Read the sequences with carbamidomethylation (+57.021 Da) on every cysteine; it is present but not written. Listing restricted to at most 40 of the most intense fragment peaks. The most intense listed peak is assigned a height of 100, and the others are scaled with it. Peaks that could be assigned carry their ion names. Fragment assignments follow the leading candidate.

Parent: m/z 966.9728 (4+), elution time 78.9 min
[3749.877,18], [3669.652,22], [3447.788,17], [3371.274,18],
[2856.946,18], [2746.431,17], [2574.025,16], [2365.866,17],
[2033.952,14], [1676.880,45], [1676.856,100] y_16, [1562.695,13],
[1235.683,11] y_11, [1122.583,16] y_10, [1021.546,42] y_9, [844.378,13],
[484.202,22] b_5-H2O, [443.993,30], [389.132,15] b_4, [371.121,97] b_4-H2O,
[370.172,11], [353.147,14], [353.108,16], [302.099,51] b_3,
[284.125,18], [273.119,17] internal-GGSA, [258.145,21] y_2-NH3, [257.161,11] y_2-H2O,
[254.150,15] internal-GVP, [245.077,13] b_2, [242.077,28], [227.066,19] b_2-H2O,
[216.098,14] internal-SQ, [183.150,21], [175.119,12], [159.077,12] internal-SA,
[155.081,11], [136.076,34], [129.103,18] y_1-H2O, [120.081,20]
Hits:
  (+42.01)-SDGSISQNEIDALLSGMGGSAGVPTDGALTPAHQEALQK 60%

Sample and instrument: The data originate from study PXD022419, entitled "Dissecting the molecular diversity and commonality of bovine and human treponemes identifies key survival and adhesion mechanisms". Proteins were digested with trypsin. What were the spectra measured on? Q Exactive.